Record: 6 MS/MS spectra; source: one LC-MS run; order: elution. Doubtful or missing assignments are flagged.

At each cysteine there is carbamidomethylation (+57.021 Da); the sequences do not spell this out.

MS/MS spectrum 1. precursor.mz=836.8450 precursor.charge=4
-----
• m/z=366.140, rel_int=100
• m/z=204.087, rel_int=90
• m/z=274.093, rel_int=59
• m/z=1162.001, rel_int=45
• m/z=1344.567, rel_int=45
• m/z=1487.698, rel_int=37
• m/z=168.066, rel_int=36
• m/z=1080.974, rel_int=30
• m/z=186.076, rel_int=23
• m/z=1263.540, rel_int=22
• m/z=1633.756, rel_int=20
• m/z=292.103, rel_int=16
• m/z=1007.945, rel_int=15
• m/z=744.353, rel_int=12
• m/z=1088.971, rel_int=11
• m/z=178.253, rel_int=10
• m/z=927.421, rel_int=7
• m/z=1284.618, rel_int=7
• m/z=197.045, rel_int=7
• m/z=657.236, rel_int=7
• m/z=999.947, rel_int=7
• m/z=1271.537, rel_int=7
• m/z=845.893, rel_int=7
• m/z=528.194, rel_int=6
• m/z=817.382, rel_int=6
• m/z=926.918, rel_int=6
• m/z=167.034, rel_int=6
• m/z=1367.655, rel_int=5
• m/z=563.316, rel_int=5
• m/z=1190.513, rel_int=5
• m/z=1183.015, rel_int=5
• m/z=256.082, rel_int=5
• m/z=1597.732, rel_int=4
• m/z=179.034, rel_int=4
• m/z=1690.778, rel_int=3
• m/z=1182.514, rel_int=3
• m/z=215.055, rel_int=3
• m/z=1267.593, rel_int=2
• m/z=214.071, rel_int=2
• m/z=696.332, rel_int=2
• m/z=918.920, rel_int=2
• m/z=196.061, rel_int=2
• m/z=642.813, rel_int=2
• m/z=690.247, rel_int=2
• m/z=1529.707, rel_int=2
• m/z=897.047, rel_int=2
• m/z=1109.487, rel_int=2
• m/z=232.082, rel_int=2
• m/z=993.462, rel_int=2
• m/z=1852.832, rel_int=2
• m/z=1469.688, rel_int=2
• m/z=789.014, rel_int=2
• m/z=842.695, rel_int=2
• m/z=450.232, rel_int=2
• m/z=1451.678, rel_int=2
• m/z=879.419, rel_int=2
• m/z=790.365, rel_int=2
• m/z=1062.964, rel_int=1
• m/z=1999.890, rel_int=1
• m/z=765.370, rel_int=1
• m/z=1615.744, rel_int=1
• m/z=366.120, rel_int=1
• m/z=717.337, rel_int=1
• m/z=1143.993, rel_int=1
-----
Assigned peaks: 450.23 y(4) | 563.32 y(5) | 765.37 y(7) | 879.42 y(8) | 993.46 y(9) | 817.38 b(7)-H2O | 168.07 oxonium HexNAc-2H2O | 186.08 oxonium HexNAc-H2O | 204.09 oxonium HexNAc | 274.09 oxonium NeuAc-H2O | 292.10 oxonium NeuAc | 366.14 oxonium HexHexNAc | 528.19 oxonium Hex2HexNAc | 642.81 Y0++ | 657.24 oxonium HexHexNAcNeuAc | 744.35 Y1++ | 845.89 Y2++ | 918.92 Y2+Fuc++ | 926.92 Y3++ | 1007.95 Y4++ | 1088.97 Y5++ | 1284.62 Y0 | 1487.70 Y1 | 1633.76 Y1+Fuc | 1690.78 Y2 | 1852.83 Y3 | 927.42 Y3++ iso1
Likeliest peptide: YKN[Glycan:HexNAc4Hex5Fuc1NeuAc1]NSDISSTR
Estimated probability: 0.90
Species: Homo sapiens

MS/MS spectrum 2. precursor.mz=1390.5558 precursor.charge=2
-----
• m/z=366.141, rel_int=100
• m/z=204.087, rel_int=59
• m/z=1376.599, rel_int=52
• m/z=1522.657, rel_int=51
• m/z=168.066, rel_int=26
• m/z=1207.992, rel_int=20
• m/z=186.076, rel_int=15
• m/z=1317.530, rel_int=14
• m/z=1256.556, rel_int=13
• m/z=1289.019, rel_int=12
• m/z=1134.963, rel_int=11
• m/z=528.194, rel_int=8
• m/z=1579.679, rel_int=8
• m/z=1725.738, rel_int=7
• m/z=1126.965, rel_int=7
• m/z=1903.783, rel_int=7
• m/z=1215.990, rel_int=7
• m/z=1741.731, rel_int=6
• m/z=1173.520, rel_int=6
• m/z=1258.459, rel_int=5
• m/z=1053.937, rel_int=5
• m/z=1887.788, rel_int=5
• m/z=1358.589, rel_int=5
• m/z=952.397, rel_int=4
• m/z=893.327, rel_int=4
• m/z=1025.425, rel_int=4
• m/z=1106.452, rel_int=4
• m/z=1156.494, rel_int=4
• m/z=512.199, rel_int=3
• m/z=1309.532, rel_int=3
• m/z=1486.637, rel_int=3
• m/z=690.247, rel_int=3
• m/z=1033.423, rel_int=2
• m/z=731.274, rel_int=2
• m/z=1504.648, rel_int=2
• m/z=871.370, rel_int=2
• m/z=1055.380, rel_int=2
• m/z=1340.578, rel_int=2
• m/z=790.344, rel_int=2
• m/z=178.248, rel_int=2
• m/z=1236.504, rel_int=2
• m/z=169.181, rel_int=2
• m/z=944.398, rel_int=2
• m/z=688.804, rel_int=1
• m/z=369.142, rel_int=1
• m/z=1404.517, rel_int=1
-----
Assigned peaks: -
Likeliest peptide: none found

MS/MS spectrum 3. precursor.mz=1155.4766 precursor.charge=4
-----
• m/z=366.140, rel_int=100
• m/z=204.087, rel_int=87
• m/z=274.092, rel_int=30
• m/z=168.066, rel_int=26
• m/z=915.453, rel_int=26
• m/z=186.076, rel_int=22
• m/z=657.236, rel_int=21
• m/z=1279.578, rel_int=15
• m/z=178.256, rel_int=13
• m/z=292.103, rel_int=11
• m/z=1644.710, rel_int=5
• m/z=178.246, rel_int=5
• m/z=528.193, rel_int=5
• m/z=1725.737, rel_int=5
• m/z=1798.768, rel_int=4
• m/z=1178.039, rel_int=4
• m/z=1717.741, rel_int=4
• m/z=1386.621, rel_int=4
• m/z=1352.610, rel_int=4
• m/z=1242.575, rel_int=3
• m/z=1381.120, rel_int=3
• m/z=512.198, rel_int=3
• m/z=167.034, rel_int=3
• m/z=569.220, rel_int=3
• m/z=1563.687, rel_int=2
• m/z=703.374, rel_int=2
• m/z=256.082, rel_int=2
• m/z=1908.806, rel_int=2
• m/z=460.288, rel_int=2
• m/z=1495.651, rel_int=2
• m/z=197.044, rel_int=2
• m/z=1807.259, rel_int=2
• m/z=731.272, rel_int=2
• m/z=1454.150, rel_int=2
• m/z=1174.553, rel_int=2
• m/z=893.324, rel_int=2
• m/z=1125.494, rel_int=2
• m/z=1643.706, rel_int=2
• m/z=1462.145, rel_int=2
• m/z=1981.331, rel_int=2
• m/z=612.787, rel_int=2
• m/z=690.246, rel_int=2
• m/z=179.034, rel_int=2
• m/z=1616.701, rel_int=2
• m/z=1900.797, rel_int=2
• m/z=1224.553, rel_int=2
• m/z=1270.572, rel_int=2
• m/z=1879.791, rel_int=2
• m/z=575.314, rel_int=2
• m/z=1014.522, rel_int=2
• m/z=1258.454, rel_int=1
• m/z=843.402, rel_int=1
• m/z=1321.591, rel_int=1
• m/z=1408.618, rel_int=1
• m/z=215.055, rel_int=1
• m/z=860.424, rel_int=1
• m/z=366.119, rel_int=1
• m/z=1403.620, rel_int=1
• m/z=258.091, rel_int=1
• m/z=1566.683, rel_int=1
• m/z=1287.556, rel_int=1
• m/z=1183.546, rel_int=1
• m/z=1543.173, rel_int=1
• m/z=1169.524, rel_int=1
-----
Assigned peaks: 460.29 y(4) | 575.31 y(5) | 703.37 y(6) | 915.45 y(8) | 1014.52 y(9) | 1174.55 y(10) | 1321.59 y(11) | 1408.62 y(12) | 1495.65 y(13) | 1566.68 y(14) | 860.42 b(8) | 843.40 b(8)-NH3 | 168.07 oxonium HexNAc-2H2O | 186.08 oxonium HexNAc-H2O | 204.09 oxonium HexNAc | 274.09 oxonium NeuAc-H2O | 292.10 oxonium NeuAc | 366.14 oxonium HexHexNAc | 512.20 oxonium HexHexNAcFuc | 528.19 oxonium Hex2HexNAc | 657.24 oxonium HexHexNAcNeuAc | 1178.04 Y0++ | 1279.58 Y1++ | 1352.61 Y1+Fuc++ | 1381.12 Y2++ | 1454.15 Y2+Fuc++ | 1462.15 Y3++ | 1543.17 Y4++
Likeliest peptide: GLTFQQN[Glycan:HexNAc5Hex5Fuc1NeuAc1]ASSM[Oxidation]CVPDQDTAIR at M+1
Estimated probability: 0.90

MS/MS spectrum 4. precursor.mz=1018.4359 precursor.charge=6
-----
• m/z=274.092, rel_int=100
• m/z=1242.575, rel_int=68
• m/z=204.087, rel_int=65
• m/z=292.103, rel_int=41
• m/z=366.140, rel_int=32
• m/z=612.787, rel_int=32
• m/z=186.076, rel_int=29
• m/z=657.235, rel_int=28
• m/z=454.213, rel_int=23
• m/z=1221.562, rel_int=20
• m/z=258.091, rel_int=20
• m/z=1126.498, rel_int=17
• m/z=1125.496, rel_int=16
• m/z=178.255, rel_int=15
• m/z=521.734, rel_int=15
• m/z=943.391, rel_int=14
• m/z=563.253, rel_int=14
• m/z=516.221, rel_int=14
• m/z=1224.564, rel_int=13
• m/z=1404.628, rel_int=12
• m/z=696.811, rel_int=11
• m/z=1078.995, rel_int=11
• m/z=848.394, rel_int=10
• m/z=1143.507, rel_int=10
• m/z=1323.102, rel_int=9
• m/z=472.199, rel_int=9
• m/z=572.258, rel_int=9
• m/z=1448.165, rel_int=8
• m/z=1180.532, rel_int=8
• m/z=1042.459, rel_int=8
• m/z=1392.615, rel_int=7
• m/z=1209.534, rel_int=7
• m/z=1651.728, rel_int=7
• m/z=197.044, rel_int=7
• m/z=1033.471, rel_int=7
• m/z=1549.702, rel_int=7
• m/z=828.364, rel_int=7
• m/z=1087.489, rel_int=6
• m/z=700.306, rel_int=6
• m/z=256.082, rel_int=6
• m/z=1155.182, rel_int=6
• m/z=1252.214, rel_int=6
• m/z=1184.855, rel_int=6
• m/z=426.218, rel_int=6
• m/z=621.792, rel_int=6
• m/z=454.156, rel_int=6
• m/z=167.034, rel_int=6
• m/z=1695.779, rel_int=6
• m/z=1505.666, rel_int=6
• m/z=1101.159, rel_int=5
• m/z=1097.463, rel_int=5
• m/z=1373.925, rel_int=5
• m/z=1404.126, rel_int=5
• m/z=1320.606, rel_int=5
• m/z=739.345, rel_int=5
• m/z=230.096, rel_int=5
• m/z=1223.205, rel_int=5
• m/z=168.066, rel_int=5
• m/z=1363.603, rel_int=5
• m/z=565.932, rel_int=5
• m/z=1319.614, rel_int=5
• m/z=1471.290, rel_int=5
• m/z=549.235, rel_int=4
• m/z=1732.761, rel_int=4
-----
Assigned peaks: -
Likeliest peptide: no reliable match

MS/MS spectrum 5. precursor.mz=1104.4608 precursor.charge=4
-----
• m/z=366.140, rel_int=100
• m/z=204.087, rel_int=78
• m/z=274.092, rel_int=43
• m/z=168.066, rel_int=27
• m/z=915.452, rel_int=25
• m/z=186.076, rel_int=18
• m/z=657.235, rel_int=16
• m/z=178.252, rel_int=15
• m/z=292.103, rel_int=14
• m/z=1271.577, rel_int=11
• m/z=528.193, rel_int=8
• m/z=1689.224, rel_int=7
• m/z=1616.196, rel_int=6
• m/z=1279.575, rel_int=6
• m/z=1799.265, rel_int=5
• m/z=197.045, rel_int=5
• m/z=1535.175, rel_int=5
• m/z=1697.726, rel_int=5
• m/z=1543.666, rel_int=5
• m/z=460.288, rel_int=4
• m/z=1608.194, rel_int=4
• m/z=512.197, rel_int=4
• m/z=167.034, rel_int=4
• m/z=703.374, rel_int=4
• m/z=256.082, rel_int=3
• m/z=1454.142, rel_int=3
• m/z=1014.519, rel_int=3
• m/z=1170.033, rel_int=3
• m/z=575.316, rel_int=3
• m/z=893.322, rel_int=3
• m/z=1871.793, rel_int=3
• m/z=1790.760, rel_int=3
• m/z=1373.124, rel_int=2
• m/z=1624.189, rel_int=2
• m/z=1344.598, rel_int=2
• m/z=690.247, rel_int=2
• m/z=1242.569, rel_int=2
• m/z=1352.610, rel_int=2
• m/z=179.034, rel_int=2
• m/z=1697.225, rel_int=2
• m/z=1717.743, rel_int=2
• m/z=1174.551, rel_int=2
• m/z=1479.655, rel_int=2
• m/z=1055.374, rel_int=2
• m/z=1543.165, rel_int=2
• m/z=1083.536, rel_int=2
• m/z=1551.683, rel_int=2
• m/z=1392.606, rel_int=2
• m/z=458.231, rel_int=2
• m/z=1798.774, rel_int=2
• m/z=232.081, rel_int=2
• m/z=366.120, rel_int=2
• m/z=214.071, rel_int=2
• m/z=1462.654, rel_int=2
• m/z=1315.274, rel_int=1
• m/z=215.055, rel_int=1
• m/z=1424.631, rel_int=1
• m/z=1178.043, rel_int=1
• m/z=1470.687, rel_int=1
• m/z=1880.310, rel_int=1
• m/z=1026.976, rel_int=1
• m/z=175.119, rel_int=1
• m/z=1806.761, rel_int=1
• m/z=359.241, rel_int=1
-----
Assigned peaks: 175.12 y(1) | 359.24 y(3) | 460.29 y(4) | 575.32 y(5) | 703.37 y(6) | 915.45 y(8) | 458.23 y(8)++ | 1014.52 y(9) | 1174.55 y(10) | 1479.66 y(13) | 1424.63 b(13) | 168.07 oxonium HexNAc-2H2O | 186.08 oxonium HexNAc-H2O | 204.09 oxonium HexNAc | 274.09 oxonium NeuAc-H2O | 292.10 oxonium NeuAc | 366.14 oxonium HexHexNAc | 528.19 oxonium Hex2HexNAc | 657.24 oxonium HexHexNAcNeuAc | 1170.03 Y0++ | 1271.58 Y1++ | 1373.12 Y2++ | 1454.14 Y3++ | 1535.18 Y4++ | 1616.20 Y5++
Likeliest peptide: GLTFQQNASSMCVPDQDTAIR with an N-glycan of about 2076 Da, composition not settled
Estimated probability: 0.90

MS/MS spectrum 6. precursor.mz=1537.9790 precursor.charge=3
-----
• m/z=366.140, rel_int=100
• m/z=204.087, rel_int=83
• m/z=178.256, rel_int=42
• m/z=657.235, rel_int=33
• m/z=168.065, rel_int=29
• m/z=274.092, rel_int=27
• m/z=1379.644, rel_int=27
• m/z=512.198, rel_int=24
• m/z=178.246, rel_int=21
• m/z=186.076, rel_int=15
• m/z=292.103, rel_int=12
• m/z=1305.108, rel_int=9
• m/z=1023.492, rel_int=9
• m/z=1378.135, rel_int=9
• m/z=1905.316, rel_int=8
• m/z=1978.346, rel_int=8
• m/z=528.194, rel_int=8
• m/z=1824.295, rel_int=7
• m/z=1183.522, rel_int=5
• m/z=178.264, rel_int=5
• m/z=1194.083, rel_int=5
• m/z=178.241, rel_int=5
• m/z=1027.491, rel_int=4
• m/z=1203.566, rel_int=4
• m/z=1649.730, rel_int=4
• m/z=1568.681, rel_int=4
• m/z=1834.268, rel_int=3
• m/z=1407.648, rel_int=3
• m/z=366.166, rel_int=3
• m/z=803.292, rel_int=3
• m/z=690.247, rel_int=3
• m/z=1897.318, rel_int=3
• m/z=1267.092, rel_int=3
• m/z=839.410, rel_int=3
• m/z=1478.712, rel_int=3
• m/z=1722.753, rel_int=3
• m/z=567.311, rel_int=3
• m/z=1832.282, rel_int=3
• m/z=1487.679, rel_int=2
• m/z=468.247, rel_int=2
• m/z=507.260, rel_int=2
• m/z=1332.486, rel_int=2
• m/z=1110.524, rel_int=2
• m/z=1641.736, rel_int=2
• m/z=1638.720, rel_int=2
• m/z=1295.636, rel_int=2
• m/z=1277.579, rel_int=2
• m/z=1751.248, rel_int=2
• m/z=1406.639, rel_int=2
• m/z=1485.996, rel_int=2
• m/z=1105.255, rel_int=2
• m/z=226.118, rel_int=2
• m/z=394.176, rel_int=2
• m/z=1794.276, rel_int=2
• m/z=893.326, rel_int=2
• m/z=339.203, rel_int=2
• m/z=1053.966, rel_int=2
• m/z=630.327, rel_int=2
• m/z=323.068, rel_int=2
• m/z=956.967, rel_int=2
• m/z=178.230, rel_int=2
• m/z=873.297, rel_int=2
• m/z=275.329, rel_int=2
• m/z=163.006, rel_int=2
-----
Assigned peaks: 394.18 y(3) | 507.26 y(4) | 839.41 y(7) | 1023.49 y(9) | 1183.52 y(10) | 1379.64 y(12) | 1478.71 y(13) | 1027.49 b(9) | 168.07 oxonium HexNAc-2H2O | 186.08 oxonium HexNAc-H2O | 204.09 oxonium HexNAc | 274.09 oxonium NeuAc-H2O | 292.10 oxonium NeuAc | 366.14 oxonium HexHexNAc | 512.20 oxonium HexHexNAcFuc | 528.19 oxonium Hex2HexNAc | 657.24 oxonium HexHexNAcNeuAc | 1203.57 Y0++ | 1305.11 Y1++ | 1378.14 Y1+Fuc++ | 1406.64 Y2++ | 1487.68 Y3++ | 1649.73 Y5++ | 226.12 int. PQ | 339.20 int. PQL | 468.25 int. PQLE | 567.31 int. PQLEV | 630.33 int. PSGFQL
Likeliest peptide: NVSCPQLEVPVCPSGFQLSCK carrying about 2206 Da of N-glycan of unsettled composition
Estimated probability: 0.90

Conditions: Material from Homo sapiens was analysed. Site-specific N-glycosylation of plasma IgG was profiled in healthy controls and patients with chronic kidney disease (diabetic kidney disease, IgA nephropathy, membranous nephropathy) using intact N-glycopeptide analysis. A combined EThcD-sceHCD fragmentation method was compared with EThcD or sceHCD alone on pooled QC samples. Protease: trypsin. These are HCD spectra acquired on Orbitrap Fusion Lumos.